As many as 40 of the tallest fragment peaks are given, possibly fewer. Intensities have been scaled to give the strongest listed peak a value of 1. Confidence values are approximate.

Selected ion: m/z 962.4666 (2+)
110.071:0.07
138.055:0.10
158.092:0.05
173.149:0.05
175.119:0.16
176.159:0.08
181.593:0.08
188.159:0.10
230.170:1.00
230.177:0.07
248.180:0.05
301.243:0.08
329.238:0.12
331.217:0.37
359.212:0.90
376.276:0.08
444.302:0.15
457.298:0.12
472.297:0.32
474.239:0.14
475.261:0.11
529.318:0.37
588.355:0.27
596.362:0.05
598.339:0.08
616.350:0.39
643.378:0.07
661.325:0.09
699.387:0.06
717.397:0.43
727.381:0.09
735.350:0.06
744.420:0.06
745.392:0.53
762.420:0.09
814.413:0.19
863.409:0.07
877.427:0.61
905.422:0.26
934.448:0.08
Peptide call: (+229.16)-EDFNQALTDADNSVR [99%]
PTMs: a TMT 6/10/11-plex tag on the N-terminus; Molecular formula: C77[13C]4H127N22[15N]O31; Calculated mass: 1922.9173 Da; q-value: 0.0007; Precursor neutral mass: 1922.919 Da; Residues the ladder does not order: F3-N4, L7-D9, A10-D11, N12-V14
Peak assignments:
mz,ion
158.092,y1-NH3
175.119,y1
230.170,cleaved tag
331.217,a1
359.212,b1
474.239,b2
475.261,y4
661.325,y6
735.350,b4
863.409,b5
934.448,b6

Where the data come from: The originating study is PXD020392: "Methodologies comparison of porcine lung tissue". Source organism: Sus scrofa domesticus. Recorded for this sample: material: lung tissue; tmt mix: control and hydrogen sulfide inhalation lung samples; fraction: fraction 4. Protein digestion was performed with trypsin. Which instrument and fragmentation? Orbitrap Fusion Lumos and HCD.